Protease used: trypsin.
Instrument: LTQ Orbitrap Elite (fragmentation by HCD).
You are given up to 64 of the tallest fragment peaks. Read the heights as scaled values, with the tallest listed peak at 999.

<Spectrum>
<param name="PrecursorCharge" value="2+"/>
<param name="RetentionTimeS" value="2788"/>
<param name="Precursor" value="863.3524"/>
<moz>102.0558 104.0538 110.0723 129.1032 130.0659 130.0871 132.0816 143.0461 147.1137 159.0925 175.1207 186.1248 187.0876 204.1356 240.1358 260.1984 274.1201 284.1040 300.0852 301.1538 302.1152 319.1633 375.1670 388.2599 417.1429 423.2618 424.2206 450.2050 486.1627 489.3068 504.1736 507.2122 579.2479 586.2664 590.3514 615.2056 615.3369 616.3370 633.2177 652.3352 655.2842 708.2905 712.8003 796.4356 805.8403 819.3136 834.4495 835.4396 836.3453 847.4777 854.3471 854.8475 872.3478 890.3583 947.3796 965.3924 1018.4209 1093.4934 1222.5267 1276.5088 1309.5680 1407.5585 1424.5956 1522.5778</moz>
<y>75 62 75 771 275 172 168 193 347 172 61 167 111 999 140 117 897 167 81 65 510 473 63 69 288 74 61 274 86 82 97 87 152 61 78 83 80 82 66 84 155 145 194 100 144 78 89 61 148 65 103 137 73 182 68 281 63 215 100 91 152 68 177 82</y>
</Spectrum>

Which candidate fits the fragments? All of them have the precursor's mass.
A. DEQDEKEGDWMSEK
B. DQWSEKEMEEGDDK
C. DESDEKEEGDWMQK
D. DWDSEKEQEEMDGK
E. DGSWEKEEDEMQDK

Candidate D. How many b and y ions does each candidate match? 2 for A, 2 for B, 2 for C, 24 for D and 2 for E.

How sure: 99%
Explained peaks:
mz,ion
204.1356,y2
274.1201,a2
129.1032,y1-H2O
302.1152,b2
319.1633,y3
147.1137,y1
417.1429,b3
965.3924,y8
450.2050,y4
1093.4934,y9
712.8003,y12++
890.3583,b7
1424.5956,y12
159.0925,imm(W)
130.0871,y1-NH3
284.1040,b2-H2O
186.1248,y2-H2O
655.2842,y11++
1309.5680,y11
579.2479,y5
836.3453,y7
708.2905,y6
805.8403,y13++
854.8475,p-NH3++
854.3471,p-H2O++
1222.5267,y10
504.1736,b4
1276.5088,b10
486.1627,b4-H2O
615.2056,b5-H2O
1522.5778,b12
102.0558,imm(E)
872.3478,b7-H2O
947.3796,y8-H2O
1407.5585,b11
633.2177,b5
301.1538,y3-H2O
1018.4209,b8
104.0538,imm(M)